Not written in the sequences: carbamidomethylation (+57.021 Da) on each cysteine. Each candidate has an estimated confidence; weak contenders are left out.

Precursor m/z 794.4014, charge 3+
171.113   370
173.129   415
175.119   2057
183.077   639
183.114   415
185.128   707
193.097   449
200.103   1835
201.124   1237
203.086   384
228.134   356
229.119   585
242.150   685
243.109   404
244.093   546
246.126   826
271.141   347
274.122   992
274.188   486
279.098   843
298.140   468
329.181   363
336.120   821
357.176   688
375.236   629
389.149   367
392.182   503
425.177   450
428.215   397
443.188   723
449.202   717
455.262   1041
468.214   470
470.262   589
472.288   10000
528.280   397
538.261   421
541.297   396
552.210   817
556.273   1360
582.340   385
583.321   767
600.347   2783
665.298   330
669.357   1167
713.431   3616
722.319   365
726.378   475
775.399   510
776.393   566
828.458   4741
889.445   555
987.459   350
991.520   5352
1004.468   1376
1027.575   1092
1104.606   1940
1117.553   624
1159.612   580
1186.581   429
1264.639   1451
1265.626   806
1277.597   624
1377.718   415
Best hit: AQAGDILGYDLCLYDLQPSIR, probability 0.99
Explained intensity: 84% | Residues whose order the peaks leave open: A1-Q2, G4-D5, S19-I20
Interpreted peaks:
171.113   370 [internal-LG]
173.129   415 [internal-SI-28]
175.119   2057 [y1]
183.077   639 [b2-17]
183.114   415 [internal-SI-18]
185.128   707 [none]
193.097   449 [none]
200.103   1835 [b2]
201.124   1237 [internal-SI]
203.086   384 [none]
228.134   356 [y4-17(2+)]
229.119   585 [internal-DI]
242.150   685 [internal-LQ]
243.109   404 [none]
244.093   546 [internal-AGD]
246.126   826 [internal-LC-28]
271.141   347 [b3]
274.122   992 [internal-LC]
274.188   486 [none]
279.098   843 [internal-YD]
298.140   468 [none]
329.181   363 [none]
336.120   821 [internal-GYD]
357.176   688 [internal-DLQ]
375.236   629 [y3]
389.149   367 [internal-DLC]
392.182   503 [internal-YDL]
425.177   450 [b5-18]
428.215   397 [none]
443.188   723 [b5]
449.202   717 [internal-LGYD]
455.262   1041 [y4-17]
468.214   470 [none]
470.262   589 [none]
472.288   10000 [y4]
528.280   397 [a6]
538.261   421 [b6-18]
541.297   396 [none]
552.210   817 [internal-YDLC]
556.273   1360 [b6]
582.340   385 [y5-18]
583.321   767 [y5-17]
600.347   2783 [y5]
665.298   330 [none]
669.357   1167 [b7]
713.431   3616 [y6]
722.319   365 [none]
726.378   475 [b8]
775.399   510 [none]
776.393   566 [none]
828.458   4741 [y7]
889.445   555 [b9]
987.459   350 [none]
991.520   5352 [y8]
1004.468   1376 [b10]
1027.575   1092 [none]
1104.606   1940 [y9]
1117.553   624 [b11]
1159.612   580 [none]
1186.581   429 [none]
1264.639   1451 [y10]
1265.626   806 [none]
1277.597   624 [none]
1377.718   415 [y11]

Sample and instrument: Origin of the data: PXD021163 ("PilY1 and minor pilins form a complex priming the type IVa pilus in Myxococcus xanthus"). Derived from Myxococcus xanthus DK 1622. Conditions of this sample: strain: DK1622 derivative. The enzyme used for digestion was trypsin. Measurements were performed with Q Exactive as the instrument.